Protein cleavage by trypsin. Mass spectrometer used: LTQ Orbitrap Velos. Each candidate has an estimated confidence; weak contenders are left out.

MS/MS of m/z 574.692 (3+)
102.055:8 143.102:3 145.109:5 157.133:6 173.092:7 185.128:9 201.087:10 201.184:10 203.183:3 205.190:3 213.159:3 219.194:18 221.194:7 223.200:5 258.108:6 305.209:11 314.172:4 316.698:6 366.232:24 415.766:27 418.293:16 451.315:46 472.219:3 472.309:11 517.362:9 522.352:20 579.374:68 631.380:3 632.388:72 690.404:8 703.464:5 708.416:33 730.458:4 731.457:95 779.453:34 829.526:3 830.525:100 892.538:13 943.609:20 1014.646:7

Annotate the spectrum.
immonium E 102.055, LA-CO internal 157.133, AE-CO internal 173.092, LA internal 185.128, AE internal 201.087, VL internal 213.159, AEG internal 258.108, whole tag 305.209, VDV internal 314.172, b1 418.293, y1 451.315, b2 517.362, y2 522.352, y3 579.374, b3 632.388, y4-H2O 690.404, a4 703.464, y4 708.416, b4 731.457, y5 779.453, b5 830.525, y6 892.538, b6 943.609, b7 1014.646

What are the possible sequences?
[iTRAQ8plex]-LVDVVLAEGAK[iTRAQ8plex] (high)